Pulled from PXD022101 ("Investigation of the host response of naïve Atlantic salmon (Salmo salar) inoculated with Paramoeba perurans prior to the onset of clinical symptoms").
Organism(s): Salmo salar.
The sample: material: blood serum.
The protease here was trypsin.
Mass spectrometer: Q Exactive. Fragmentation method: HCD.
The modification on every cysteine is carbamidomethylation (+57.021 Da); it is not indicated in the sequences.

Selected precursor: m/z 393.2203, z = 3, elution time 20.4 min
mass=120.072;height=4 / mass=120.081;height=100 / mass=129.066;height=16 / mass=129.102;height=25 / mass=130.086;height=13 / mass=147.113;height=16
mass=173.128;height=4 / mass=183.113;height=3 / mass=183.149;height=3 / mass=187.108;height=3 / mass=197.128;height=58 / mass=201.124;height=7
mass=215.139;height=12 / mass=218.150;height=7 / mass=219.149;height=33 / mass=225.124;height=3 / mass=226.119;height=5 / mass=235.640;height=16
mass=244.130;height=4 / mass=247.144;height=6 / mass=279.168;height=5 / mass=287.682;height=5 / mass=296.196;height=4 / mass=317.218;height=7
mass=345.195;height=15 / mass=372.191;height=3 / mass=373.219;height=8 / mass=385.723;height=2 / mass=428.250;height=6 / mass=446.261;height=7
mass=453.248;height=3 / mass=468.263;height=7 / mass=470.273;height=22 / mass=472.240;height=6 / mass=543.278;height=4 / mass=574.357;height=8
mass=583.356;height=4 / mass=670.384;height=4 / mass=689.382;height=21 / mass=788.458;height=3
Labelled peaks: y1 +K (147.113); y2 +A (218.150); y3 +V (317.218); y4 +E (446.261); y5 +K (574.357); y5²⁺ (287.682); y6 +D (689.382); y6²⁺ (345.195); y7 +V (788.458); y8²⁺ +F (468.263); y1-H2O (129.102); y1-NH3 (130.086); y2-NH3 (201.124); y4-H2O (428.250); y5-NH3²⁺ (279.168); y7-H2O²⁺ (385.723); b2-H2O (225.124); b3-H2O (372.191); b8-NH3²⁺ (472.240); a2 (215.139); int. FV-CO (219.149); int. DK (244.130); int. FV (247.144); immonium F (120.081)
Peptide matches:
1. EIFVDKEVAK - 99%
Explained intensity: 66%
Bond coverage: 8 of 9
Precursor neutral mass: 1176.639 Da
Stretches of unproven order: E1-I2
Apparently also in the isolation window: LSLPPTR/2 at m/z 392.24, with y3 (373.219); y4 (470.273); y5 (583.356); y6 (670.384)